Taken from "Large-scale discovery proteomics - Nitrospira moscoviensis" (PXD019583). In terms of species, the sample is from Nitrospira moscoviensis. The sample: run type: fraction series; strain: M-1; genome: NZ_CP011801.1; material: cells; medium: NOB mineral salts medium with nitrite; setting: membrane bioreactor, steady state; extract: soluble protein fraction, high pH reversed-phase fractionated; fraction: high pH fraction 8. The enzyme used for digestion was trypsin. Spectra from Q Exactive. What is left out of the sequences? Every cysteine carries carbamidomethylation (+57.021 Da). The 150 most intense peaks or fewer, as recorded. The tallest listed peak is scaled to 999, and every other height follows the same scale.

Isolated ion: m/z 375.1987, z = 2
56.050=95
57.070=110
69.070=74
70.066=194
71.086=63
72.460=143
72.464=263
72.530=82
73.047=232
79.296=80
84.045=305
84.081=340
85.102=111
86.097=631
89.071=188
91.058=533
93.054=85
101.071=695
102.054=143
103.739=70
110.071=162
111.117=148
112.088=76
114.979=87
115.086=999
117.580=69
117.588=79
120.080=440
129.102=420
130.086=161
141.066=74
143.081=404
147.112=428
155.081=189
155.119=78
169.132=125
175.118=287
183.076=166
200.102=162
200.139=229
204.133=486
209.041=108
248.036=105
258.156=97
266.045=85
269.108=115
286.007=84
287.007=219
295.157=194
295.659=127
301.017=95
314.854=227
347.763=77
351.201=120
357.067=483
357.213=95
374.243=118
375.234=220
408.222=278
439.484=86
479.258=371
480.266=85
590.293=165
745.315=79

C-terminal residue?
Lysine, K.

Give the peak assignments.
115.086  a2
101.071  Q immonium
204.133  y2
120.080  F immonium
147.112  y1
129.102  y1-H2O
143.081  b2
479.258  y5
84.081  K-NH3 immonium
84.045  Q-NH3 immonium
408.222  y4
590.293  y6-NH3
130.086  y1-NH3
351.201  y3

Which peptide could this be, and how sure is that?
#1 AAQAGFGK, almost certain, 99%